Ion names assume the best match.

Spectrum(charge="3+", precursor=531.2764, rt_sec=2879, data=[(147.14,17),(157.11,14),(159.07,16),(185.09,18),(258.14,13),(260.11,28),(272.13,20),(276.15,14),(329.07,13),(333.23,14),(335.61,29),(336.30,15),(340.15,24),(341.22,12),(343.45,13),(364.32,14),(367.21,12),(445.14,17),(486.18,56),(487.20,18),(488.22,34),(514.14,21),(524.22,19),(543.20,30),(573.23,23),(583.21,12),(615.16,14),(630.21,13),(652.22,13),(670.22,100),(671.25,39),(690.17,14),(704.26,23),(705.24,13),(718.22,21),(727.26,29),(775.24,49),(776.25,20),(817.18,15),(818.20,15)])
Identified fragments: 147.14 is y1+ +K | 276.15 is y2+ +E | 486.18 is y4+ +PI | 573.23 is y5+ +S | 670.22 is y6+ +P | 335.61 is y6++ | 524.22 is y10++ | 445.14 is b3+ +(+57.02)-C(+57.02)KV | 704.26 is b6+ +TSA | 775.24 is b7+ +A | 329.07 is b2-NH3+ | 615.16 is b5-H2O+ | 487.20 is y4+ M+1 | 671.25 is y6+ M+1 | 705.24 is b6+ M+1 | 776.25 is b7+ M+1
Ranking:
* (+57.02)-C(+57.02)KVTSAAFPSPIEK 65%
* C(+57.02)K(+57.02)VTSAAFPSPIEK 10%
* another sequence or form 25%
These differ only in where the modification sits.

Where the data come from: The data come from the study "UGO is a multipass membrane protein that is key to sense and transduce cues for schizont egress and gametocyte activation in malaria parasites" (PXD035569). The sample under study is from Plasmodium berghei ANKA. Conditions of this sample: strain: ANKA; material: purified gametocytes; extract: co-immunoprecipitation, on-bead trypsin digest. Proteolysis: trypsin. Instrument | Orbitrap Fusion Lumos. Fragment tolerance: 0.5 m/z.